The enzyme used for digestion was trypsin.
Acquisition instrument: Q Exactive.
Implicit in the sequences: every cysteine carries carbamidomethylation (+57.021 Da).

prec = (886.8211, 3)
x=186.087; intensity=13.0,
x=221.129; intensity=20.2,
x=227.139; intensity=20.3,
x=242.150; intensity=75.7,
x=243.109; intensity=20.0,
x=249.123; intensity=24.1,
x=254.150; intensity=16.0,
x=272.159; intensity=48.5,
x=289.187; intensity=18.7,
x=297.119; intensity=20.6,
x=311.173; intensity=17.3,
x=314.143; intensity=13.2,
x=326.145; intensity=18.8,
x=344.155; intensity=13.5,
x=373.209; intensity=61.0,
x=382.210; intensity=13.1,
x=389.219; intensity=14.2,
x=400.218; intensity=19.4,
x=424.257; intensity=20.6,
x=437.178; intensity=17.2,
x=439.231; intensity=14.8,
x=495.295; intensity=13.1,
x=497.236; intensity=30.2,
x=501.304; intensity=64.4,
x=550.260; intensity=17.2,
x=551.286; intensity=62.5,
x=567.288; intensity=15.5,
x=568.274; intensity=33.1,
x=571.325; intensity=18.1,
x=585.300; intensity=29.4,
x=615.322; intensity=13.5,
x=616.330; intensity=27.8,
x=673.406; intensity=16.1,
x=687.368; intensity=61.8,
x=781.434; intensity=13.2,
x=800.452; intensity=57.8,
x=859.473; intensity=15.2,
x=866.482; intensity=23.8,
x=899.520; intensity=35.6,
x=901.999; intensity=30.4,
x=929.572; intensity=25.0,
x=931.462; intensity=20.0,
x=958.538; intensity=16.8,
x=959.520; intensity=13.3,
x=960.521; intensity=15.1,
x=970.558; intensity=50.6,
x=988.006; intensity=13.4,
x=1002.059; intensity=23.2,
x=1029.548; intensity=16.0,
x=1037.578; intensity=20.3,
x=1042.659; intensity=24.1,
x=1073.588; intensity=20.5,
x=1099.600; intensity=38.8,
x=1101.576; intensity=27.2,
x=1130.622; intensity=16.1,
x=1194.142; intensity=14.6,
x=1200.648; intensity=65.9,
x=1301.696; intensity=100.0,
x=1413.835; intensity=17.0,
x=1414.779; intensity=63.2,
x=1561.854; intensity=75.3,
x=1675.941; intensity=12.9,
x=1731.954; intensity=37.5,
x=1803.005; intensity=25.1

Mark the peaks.
373.209: y3 +PEK, 501.304: y4 +K, 616.330: y5 +D, 687.368: y6 +A, 800.452: y7 +I, 899.520: y8 +V, 970.558: y9 +A, 1099.600: y10 +E, 1200.648: y11 +T, 1301.696: y12 +T, 1414.779: y13 +L, 1561.854: y14 +F, 781.434: y14²⁺, 1731.954: y16 +GL, 866.482: y16²⁺, 1803.005: y17 +A, 901.999: y17²⁺, 958.538: y18²⁺ +I, 1002.059: y19²⁺ +S, 1037.578: y20²⁺ +A, 1194.142: y23²⁺ +QNA, 272.159: b3 +SAL, 400.218: b4 +Q, 585.300: b6 +NA, 242.150: y4-H2O²⁺, 254.150: b3-H2O, 382.210: b4-H2O, 497.236: b5-NH3, 567.288: b6-H2O, 568.274: b6-NH3, 186.087: NA internal, 243.109: QN internal, 314.143: QNA internal, 344.155: NAAS internal, 389.219: AGLF internal

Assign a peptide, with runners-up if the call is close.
{"SALQNAASIAGLFLTTEAVIADKPEK": "firm"}

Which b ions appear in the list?
b3, b4 and b6.